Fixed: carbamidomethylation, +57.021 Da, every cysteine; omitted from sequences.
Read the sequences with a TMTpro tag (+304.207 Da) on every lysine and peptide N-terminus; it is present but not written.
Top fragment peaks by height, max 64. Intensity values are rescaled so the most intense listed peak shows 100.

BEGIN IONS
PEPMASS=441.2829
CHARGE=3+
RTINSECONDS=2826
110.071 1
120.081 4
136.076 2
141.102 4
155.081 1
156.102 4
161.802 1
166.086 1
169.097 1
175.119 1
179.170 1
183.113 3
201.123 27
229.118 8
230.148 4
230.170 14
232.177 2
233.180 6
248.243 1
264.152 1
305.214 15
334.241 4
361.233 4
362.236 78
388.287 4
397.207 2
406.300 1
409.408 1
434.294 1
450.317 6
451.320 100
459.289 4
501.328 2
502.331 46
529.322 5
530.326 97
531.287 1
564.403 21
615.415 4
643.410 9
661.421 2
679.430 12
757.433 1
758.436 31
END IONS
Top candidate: GPALDIK [99%]
PTMs: only the fixed ones
Calculated monoisotopic mass: 1320.8262 Da
Precursor error: +0.5 ppm
Share of listed intensity explained: 86%
Bond coverage: 6 of 6
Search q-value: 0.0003
Source protein: Neuroblast differentiation-associated protein AHNAK (AHNAK, Q09666)
Protein positions: 3250-3256
Order not shown by the fragments: none
Fragment annotation: internal PA-CO (141.10); internal PA (169.10); internal LD-CO (201.12); internal LD (229.12); cleaved tag (305.21); a1 (334.24); b1 (362.24); internal PALD (397.21); y1-NH3 (434.29); y1 (451.32); b2 (459.29); a3 (502.33); b3 (530.33); y2 (564.40); a4 (615.42); b4 (643.41); y3-H2O (661.42); y3 (679.43); b5 (758.44)

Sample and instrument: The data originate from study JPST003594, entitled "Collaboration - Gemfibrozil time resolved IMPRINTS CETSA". Sample source (organism): Homo sapiens. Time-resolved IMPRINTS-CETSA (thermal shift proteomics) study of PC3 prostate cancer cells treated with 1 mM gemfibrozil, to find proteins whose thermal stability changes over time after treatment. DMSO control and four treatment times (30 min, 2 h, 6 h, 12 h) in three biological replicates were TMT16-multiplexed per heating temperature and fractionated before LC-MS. The sample: strain: PC3; fraction: 12. Proteins were subjected to digestion with trypsin. The measurements used Q Exactive as the mass spectrometer and HCD for fragmentation.